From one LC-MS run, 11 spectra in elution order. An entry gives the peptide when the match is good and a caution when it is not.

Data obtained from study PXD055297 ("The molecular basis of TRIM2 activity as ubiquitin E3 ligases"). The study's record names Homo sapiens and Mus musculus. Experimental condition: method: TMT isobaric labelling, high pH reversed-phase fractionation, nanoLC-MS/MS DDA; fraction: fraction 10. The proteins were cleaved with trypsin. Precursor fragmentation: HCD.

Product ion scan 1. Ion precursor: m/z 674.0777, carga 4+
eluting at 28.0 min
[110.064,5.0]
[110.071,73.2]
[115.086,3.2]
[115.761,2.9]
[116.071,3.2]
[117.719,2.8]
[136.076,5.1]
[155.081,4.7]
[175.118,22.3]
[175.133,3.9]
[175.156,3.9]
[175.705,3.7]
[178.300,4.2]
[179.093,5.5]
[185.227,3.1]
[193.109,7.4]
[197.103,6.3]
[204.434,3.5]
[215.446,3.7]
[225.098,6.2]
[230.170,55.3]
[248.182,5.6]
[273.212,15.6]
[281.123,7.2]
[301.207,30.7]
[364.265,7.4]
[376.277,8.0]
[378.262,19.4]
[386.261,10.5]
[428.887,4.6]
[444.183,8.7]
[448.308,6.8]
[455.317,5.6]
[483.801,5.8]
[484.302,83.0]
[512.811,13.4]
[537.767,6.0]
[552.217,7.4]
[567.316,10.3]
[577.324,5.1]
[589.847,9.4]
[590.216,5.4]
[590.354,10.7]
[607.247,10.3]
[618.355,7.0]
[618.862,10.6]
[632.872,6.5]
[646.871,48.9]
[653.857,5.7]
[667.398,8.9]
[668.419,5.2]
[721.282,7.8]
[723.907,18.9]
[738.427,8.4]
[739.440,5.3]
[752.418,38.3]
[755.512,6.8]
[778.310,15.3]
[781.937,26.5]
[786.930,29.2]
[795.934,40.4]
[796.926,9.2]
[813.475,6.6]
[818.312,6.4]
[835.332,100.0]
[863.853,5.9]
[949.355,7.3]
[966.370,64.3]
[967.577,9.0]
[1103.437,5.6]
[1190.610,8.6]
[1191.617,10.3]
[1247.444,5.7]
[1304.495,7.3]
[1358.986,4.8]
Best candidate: [+229.1629]-APK[+229.1629]PDGPGGGPGGSHMGGNYGD[-18.0106]DR
Confidence: uncertain, 45%
Other candidates: [+229.1629]-APK[+229.1629]PDGPGGGPGGSHMGGNYGDD[-18.0106]R, uncertain, 45%
These differ only in where the modification sits.
Peak labels, assuming the first: y1 175.118, y4 444.183, y5 607.247, y6 721.282, y7 778.310, y8 835.332, y9 966.370, y10 1103.437, y10++ 552.217, y13 1304.495, y19++ 863.853, b1 301.207, b3 755.512, b3++ 378.262, b5++ 484.302, b6++ 512.811, b8++ 589.847, b9++ 618.355, b10++ 646.871, b12++ 723.907, b13++ 752.418, b14++ 795.934, y5-NH3 590.216, y8-NH3 818.312, b14-H2O++ 786.930, a1 273.212, int(GP) 155.081, int(SH-CO) 197.103, int(SH) 225.098, int(PK[+229.1629]) 455.317, int(PK[+229.1629]PD) 667.398, immonium H 110.071, immonium Y 136.076, cleaved tag 230.170, b8++ isotope 590.354, b9++ isotope 618.862

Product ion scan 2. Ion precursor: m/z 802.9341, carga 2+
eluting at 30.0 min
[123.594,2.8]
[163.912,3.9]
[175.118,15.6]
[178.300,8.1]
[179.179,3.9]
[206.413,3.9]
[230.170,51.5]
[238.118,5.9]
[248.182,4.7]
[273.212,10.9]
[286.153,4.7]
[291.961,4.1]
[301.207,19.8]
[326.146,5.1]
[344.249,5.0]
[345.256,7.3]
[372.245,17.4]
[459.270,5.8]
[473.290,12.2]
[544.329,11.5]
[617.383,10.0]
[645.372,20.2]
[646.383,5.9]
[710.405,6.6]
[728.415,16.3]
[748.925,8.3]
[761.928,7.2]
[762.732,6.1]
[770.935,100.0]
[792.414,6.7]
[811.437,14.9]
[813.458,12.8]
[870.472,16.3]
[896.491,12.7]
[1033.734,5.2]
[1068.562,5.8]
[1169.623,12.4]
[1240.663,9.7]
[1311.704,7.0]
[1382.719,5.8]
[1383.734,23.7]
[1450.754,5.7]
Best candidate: [+229.1629]-AATATM[+15.9949]PASVVGQR
Confidence: secure, 99%
Peak labels: y1 175.118, y4 459.270, y8 813.458, b1 301.207, b2 372.245, b3 473.290, b4 544.329, b5 645.372, b6 792.414, y2-NH3 286.153, y9-CH4SO 896.491, y12-CH4SO 1169.623, y13-CH4SO 1240.663, b6-CH4SO 728.415, a1 273.212, a2 344.249, a5 617.383, precursor-CH4SO++ 770.935, cleaved tag 230.170

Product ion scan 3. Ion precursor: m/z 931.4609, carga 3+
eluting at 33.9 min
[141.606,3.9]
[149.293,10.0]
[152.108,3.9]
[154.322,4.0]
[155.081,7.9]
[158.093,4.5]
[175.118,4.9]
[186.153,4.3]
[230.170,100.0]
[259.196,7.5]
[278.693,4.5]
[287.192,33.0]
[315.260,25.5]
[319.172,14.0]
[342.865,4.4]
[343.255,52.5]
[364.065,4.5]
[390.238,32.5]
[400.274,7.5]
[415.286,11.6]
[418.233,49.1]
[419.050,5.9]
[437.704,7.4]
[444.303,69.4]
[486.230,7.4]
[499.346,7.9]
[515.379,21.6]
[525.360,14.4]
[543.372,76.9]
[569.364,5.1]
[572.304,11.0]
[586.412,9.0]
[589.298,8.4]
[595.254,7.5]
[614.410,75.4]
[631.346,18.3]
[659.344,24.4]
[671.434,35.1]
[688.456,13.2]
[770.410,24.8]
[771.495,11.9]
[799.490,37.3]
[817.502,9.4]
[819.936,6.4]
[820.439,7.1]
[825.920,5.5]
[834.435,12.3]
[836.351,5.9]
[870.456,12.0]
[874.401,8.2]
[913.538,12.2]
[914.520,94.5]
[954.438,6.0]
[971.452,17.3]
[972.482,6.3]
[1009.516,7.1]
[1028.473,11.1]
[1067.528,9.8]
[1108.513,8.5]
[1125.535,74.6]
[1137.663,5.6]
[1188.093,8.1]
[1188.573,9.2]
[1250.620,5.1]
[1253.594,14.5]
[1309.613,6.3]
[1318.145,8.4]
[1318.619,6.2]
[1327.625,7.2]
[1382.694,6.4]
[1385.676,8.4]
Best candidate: [+229.1629]-GMPGSPGGPGNDGK[+229.1629]PGPPGSQGESGR
Confidence: probable, 90%
Peak labels: y1 175.118, y3 319.172, y9 874.401, y9++ 437.704, y10 971.452, y10++ 486.230, y11 1028.473, y12 1125.535, y14++ 770.410, y21++ 1067.528, y24++ 1188.093, b1 287.192, b2 418.233, b4 572.304, b5 659.344, b12 1253.594, b14++ 834.435, y1-NH3 158.093, y10-NH3 954.438, y12-NH3 1108.513, b14-NH3++ 825.920, a1 259.196, a2 390.238, a5 631.346, int(GK[+229.1629]PG) 569.364, cleaved tag 230.170

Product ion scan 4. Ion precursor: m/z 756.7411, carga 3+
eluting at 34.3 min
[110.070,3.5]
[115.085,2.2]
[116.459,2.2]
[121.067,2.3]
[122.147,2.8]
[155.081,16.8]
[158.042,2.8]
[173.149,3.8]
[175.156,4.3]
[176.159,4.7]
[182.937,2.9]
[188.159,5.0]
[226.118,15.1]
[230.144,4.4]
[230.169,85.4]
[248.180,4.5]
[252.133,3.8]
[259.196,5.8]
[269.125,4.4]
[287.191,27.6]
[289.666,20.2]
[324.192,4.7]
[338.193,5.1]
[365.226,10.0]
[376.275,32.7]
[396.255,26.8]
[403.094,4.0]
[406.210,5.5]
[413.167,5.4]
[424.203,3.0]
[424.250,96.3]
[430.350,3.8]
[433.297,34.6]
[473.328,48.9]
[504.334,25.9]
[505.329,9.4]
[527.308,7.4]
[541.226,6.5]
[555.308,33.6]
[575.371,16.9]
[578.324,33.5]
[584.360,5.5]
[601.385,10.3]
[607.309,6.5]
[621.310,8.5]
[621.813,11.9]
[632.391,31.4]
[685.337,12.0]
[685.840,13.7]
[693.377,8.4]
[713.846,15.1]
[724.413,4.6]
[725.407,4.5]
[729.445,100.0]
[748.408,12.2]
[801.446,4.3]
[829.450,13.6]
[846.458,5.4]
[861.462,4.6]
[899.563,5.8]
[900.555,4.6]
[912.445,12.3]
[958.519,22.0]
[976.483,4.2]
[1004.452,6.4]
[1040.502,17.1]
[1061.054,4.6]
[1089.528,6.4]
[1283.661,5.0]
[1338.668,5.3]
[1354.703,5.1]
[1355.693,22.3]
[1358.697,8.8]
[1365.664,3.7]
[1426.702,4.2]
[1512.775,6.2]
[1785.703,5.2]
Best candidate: [+229.1629]-GHPGPPGP[+15.9949]P[+15.9949]GEQGLPGAAGK[+229.1629]
Confidence: uncertain, 55%
Other candidates: [+229.1629]-GHPGPP[+15.9949]GPP[+15.9949]GEQGLPGAAGK[+229.1629], outside chance, 15%
These differ only in where the modification sits.
Peak labels, assuming the first: y1 376.275, y2 433.297, y3 504.334, y4 575.371, y5 632.391, y6 729.445, y6++ 365.226, b1 287.191, b2 424.250, b4 578.324, b4++ 289.666, b5++ 338.193, b7 829.450, b11++ 621.310, b12++ 685.337, b13++ 713.846, a1 259.196, a2 396.255, int(PG) 155.081, int(PGA) 226.118, int(PGP) 252.133, int(PGPPG) 406.210, int(P[+15.9949]P[+15.9949]GE) 413.167, int(P[+15.9949]P[+15.9949]GEQ) 541.226, immonium H 110.070, cleaved tag 230.169, b11++ isotope 621.813, b12++ isotope 685.840

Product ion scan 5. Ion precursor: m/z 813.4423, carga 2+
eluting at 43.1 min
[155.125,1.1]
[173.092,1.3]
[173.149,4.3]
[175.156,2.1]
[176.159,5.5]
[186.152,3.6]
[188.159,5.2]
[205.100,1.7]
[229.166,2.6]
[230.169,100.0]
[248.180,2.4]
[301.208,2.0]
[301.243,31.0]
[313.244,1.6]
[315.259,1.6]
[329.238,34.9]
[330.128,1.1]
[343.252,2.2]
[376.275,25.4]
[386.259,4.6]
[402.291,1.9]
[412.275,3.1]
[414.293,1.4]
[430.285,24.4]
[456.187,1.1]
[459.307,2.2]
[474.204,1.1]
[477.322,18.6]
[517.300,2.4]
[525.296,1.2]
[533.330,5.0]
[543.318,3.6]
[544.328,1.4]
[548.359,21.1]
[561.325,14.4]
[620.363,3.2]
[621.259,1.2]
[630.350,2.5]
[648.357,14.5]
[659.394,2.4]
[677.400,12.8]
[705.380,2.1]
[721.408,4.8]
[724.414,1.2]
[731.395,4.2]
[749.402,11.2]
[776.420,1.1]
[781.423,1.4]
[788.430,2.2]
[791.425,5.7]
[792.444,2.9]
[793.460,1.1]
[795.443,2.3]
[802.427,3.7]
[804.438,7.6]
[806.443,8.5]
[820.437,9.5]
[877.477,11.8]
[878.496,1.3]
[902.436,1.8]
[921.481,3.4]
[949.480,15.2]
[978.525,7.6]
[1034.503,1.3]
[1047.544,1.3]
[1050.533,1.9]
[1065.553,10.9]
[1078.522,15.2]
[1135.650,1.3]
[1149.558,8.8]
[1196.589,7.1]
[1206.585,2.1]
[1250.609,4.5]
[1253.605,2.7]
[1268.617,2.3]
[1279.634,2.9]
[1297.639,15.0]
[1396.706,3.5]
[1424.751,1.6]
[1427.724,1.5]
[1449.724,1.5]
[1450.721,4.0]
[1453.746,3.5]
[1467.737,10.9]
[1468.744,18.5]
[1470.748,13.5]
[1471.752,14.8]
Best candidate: [+229.1629]-VTMSTAEEATK[+229.1629]
Confidence: secure, 99%
Peak labels: y1 376.275, y2 477.322, y3 548.359, y4 677.400, y5 806.443, y6 877.477, y7 978.525, y8 1065.553, y9 1196.589, y10 1297.639, b1 329.238, b2 430.285, b3 561.325, b4 648.357, b5 749.402, b6 820.437, b7 949.480, b8 1078.522, b9 1149.558, b10 1250.609, y2-H2O 459.307, y4-H2O 659.394, y5-H2O 788.430, y8-H2O 1047.544, y10-H2O 1279.634, b2-H2O 412.275, b3-H2O 543.318, b4-H2O 630.350, b5-H2O 731.395, b6-H2O 802.427, a1 301.243, a2 402.291, a3 533.330, a4 620.363, a5 721.408, a6 792.444, a7 921.481, a8 1050.533, precursor-H2O++ 804.438, int(TA) 173.092, int(AEE) 330.128, cleaved tag 230.169

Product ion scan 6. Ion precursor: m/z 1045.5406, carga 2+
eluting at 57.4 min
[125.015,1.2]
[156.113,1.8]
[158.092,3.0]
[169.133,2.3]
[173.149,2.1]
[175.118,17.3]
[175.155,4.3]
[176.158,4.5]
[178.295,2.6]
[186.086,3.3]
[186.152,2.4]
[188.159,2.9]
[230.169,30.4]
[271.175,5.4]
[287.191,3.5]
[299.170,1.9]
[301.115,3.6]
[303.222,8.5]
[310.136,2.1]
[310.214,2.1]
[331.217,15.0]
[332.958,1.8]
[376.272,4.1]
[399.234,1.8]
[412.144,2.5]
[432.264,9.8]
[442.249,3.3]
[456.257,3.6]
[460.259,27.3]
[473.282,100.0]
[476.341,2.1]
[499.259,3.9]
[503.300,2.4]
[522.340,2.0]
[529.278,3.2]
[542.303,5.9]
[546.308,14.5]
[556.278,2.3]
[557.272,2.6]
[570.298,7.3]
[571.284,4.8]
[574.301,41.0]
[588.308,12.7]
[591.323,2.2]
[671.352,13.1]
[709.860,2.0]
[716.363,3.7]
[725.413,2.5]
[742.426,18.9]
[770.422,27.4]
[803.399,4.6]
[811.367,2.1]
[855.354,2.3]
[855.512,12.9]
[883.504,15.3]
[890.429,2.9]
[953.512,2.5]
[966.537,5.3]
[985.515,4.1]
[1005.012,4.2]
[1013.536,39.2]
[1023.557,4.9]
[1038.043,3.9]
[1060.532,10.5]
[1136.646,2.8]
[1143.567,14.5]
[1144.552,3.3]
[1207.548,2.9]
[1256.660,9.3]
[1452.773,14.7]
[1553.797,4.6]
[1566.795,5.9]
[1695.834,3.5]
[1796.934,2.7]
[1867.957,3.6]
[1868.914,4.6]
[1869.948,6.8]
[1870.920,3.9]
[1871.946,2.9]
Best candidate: [+229.1629]-TENPVIM[+15.9949]GLSSQN[+0.9840]GQLR
Confidence: secure, 99%
Peak labels: y1 175.118, y4 473.282, y5 588.308, y6 716.363, y7 803.399, y8 890.429, y10 1060.532, b1 331.217, b2 460.259, b3 574.301, b4 671.352, b5 770.422, b6 883.504, y1-NH3 158.092, y2-NH3 271.175, y3-NH3 399.234, y4-NH3 456.257, y5-NH3 571.284, y11-CH4SO 1143.567, y12-CH4SO 1256.660, y14-CH4SO 1452.773, b2-H2O 442.249, b3-NH3 557.272, b7-CH4SO 966.537, b8-CH4SO 1023.557, b9-CH4SO 1136.646, b13-CH4SO 1553.797, a1 303.222, a2 432.264, a3 546.308, a5 742.426, a6 855.512, precursor-CH4SO++ 1013.536, int(GQ) 186.086, int(GQL) 299.170, int(QN[+0.9840]G) 301.115, int(PVI) 310.214, cleaved tag 230.169

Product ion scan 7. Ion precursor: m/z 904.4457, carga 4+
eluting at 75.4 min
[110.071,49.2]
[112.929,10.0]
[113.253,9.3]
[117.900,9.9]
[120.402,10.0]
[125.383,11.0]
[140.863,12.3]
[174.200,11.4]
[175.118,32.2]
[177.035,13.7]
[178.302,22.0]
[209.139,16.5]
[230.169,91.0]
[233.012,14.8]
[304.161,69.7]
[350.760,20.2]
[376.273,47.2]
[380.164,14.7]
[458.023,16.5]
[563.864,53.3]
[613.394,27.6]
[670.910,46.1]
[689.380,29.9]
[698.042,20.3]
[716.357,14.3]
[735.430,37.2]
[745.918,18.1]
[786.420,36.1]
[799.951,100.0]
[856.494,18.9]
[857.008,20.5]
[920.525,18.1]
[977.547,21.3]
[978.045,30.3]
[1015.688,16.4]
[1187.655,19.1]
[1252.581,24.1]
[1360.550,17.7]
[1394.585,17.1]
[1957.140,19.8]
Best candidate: [+229.1629]-LK[+229.1629]PLTDVDEEIQNHVM[+15.9949]EEN[+0.9840]GIGEEDER isolated at M+1
Confidence: favoured, 65%
Other candidates: [+229.1629]-LK[+229.1629]PLTDVDEEIQN[+0.9840]HVM[+15.9949]EENGIGEEDER isolated at M+1, outside chance, 15%; [+229.1629]-LK[+229.1629]PLTDVDEEIQNHVM[+15.9949]EENGIGEEDER isolated at M+2, outside chance, 5%
The extra dalton could be deamidation or an isotope peak.
Peak labels, assuming the first: y1 175.118, y2 304.161, b2++ 350.760, b6++ 563.864, b7++ 613.394, b8++ 670.910, b9++ 735.430, b10++ 799.951, b11++ 856.494, b12++ 920.525, b13++ 977.547, y12-CH4SO 1360.550, int(QNH) 380.164, immonium H 110.071, cleaved tag 230.169, b13++ isotope 978.045

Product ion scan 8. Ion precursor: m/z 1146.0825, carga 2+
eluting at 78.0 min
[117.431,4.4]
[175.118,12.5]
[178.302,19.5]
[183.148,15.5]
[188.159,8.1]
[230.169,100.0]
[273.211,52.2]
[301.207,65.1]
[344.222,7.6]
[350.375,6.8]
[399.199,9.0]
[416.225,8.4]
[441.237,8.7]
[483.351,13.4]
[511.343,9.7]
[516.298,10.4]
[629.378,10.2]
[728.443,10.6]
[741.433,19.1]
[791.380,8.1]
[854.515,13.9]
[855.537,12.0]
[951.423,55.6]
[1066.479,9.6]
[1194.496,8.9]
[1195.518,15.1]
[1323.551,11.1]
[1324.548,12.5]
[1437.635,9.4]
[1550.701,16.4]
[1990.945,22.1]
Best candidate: [+229.1629]-APITELLEQN[+0.9840]GGYGNSGPSR isolated at M+1
Confidence: probable, 85%
Peak labels: y1 175.118, y4 416.225, y10 951.423, y13 1323.551, b1 301.207, b3 511.343, b5 741.433, b6 854.515, y4-NH3 399.199, a1 273.211, a3 483.351, cleaved tag 230.169, y13 isotope 1324.548

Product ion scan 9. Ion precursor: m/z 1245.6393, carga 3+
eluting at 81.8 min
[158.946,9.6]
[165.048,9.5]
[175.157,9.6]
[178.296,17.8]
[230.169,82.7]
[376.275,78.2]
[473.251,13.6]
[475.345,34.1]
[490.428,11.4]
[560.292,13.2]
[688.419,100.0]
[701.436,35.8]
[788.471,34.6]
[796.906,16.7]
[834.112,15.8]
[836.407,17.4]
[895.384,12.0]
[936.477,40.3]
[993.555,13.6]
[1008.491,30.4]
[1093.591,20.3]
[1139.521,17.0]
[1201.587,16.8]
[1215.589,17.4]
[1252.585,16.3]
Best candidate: [+229.1629]-ENSFESSLEFK[+229.1629]N[+0.9840]SGPVSEVNTGFSPEVK[+229.1629] isolated at M+1
Confidence: probable, 85%
Peak labels: y1 376.275, y2 475.345, y4 701.436, y5 788.471, y8 1093.591, b2 473.251, b3 560.292, b5 836.407, b9 1252.585, b12++ 936.477, b14++ 1008.491, cleaved tag 230.169

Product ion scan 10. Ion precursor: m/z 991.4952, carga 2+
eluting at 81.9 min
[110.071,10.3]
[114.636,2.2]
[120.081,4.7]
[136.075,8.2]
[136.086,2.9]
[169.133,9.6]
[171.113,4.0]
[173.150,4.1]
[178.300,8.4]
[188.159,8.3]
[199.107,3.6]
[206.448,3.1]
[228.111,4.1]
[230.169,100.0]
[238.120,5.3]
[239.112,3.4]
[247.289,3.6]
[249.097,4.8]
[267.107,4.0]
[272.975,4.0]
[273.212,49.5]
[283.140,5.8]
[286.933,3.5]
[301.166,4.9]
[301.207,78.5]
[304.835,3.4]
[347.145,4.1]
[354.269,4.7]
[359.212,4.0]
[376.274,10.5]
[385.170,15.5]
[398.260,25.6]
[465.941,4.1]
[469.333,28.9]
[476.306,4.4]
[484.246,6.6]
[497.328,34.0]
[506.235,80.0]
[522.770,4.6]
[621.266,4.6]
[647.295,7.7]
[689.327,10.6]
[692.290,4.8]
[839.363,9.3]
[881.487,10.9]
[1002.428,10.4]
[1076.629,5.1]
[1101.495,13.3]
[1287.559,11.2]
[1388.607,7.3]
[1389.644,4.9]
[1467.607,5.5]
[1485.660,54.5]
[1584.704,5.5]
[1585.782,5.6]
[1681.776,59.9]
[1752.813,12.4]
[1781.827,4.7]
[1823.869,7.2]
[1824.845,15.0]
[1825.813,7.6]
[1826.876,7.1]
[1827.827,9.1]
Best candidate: [+229.1629]-APVPTGEVYFADS[-18.0106]FDR
Confidence: uncertain, 50%
Other candidates: [+229.1629]-APVPTGEVYFADSFD[-18.0106]R, outside chance, 30%
These differ only in where the modification sits.
Peak labels, assuming the first: y4 506.235, y5 621.266, y6 692.290, y7 839.363, y8 1002.428, y9 1101.495, y11 1287.559, y12 1388.607, y13 1485.660, y15 1681.776, b1 301.207, b2 398.260, b3 497.328, b7 881.487, a1 273.212, a3 469.333, int(PT-CO) 171.113, int(PT) 199.107, int(PTGE) 385.170, immonium F 120.081, immonium Y 136.075, cleaved tag 230.169

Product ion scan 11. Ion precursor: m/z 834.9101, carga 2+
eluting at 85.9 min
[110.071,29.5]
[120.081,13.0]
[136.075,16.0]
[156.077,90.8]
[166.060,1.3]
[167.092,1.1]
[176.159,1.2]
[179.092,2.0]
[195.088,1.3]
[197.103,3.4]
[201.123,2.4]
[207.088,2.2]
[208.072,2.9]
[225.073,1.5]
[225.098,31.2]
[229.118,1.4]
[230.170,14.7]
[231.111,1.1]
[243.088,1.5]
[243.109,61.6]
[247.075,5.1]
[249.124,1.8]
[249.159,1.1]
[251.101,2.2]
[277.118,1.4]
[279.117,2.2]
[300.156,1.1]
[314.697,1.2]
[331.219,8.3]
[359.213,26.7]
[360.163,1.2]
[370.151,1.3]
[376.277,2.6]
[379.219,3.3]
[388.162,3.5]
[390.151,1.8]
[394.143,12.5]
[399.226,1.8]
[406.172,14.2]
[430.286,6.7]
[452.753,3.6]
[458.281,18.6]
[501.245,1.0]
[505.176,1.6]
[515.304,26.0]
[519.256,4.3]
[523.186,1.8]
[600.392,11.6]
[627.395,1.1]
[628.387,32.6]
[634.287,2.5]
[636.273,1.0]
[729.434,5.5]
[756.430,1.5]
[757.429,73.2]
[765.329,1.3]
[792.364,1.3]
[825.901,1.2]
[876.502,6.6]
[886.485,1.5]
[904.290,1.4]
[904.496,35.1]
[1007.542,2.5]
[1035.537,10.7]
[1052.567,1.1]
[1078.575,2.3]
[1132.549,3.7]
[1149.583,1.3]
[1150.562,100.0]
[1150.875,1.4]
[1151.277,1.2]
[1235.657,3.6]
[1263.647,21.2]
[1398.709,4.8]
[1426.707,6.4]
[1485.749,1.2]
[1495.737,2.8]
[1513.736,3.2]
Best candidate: [+229.1629]-EVGIEFMDLYSH
Confidence: secure, 99%
Peak labels: y1 156.077, y2 243.109, y3 406.172, y4 519.256, y5 634.287, y6 765.329, b1 359.213, b2 458.281, b3 515.304, b4 628.387, b5 757.429, b6 904.496, b7 1035.537, b8 1150.562, b9 1263.647, b10 1426.707, b11 1513.736, y2-H2O 225.098, y3-H2O 388.162, y4-H2O 501.245, b6-H2O 886.485, b8-H2O 1132.549, b11-H2O 1495.737, a1 331.219, a2 430.286, a4 600.392, a5 729.434, a6 876.502, a7 1007.542, a9 1235.657, a10 1398.709, a11 1485.749, precursor-H2O++ 825.901, int(DL-CO) 201.123, int(DL) 229.118, int(MD) 247.075, int(EF-CO) 249.124, int(YS) 251.101, int(EF) 277.118, int(FM) 279.117, int(GIE) 300.156, int(FMD) 394.143, int(VGIE) 399.226, int(EFMD) 523.186, immonium H 110.071, immonium F 120.081, immonium Y 136.075, cleaved tag 230.170